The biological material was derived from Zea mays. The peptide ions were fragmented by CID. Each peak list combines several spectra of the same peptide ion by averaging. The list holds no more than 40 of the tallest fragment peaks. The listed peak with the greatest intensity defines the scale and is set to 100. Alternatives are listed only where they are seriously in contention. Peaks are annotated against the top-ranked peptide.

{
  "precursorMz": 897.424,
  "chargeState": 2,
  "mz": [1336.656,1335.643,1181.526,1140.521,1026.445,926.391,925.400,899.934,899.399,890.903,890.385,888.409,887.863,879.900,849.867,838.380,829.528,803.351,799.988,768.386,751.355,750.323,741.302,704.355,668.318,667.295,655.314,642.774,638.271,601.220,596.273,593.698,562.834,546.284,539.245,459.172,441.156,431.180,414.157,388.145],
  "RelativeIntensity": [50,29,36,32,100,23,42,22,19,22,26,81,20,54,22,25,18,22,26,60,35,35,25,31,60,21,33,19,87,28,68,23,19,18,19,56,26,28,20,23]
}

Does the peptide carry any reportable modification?
None.

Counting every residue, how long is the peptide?
Residue count: 19.

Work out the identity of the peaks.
[(539.25, "y5"), (596.27, "y6"), (667.30, "y7"), (838.38, "y9"), (925.40, "y10"), (1026.45, "y11"), (1335.64, "y14"), (668.32, "y14^2"), (388.15, "b4"), (459.17, "b5"), (655.31, "b7"), (768.39, "b8"), (441.16, "b5-H2O"), (638.27, "b7-NH3"), (751.36, "b8-NH3"), (1181.53, "b13-NH3"), (431.18, "a5"), (888.41, "parent-H2O^2"), (926.39, "y10+i")]

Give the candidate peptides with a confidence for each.
QSGDAPVITSGNAGGGYSR - very high